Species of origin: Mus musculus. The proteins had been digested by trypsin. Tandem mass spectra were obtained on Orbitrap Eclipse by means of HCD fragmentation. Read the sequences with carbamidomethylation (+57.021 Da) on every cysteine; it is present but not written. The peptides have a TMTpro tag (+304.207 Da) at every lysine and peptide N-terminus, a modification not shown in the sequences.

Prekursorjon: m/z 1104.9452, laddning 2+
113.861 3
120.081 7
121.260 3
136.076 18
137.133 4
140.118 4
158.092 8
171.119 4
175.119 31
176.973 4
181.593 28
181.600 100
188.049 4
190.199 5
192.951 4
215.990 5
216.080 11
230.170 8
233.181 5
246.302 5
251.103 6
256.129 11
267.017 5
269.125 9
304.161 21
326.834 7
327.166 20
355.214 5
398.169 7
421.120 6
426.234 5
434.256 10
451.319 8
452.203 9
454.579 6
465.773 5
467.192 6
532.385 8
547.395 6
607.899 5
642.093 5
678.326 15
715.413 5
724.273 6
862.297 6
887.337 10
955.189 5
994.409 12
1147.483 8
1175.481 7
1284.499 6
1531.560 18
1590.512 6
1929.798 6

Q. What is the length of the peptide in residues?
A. It has 14 residues.

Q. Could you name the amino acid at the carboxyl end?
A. Arginine, written R.

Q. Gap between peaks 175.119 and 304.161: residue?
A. Spacing 129.042 -> glutamate (E), residue mass 129.043.

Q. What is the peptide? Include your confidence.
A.
1. EEDSCSYFYCMEER - firm, 99%

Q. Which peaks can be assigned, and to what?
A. 175.119 y_1, 304.161 y_2, 724.273 y_5, 887.337 y_6, 1284.499 y_9, 1531.560 y_11, 434.256 b_1, 678.326 b_3, 1175.481 b_7, 158.092 y_1-NH3, 994.409 b_6-H2O, 1147.483 a_7, 398.169 internal SYF, 421.120 internal CME, 120.081 F immonium, 136.076 Y immonium

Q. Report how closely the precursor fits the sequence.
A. The expected m/z is 1104.9458, making the error -0.5 ppm.

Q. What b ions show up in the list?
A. b1, b3 and b7.